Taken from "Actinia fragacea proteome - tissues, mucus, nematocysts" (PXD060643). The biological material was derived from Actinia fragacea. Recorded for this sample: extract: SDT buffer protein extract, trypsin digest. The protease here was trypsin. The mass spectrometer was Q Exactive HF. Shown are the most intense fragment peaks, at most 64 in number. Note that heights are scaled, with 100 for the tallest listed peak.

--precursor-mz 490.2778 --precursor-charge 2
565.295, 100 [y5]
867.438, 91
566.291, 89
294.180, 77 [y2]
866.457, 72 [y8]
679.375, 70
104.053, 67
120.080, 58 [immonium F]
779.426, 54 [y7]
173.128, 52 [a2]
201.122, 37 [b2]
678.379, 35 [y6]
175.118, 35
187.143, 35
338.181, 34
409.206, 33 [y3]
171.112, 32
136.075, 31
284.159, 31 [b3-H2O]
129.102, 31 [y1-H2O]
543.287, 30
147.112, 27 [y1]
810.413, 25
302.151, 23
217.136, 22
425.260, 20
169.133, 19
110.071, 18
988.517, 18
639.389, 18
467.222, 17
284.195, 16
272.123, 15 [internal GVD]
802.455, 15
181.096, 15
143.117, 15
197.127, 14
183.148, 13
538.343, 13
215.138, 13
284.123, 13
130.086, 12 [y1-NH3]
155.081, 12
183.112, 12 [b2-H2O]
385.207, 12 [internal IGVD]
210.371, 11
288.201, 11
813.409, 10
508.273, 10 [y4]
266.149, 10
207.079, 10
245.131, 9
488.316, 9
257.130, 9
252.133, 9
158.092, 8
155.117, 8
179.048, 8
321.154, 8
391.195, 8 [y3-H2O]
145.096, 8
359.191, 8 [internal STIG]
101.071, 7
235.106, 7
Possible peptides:
* ISTIGVDFK (80%)
* LSTIGVDFK (15%)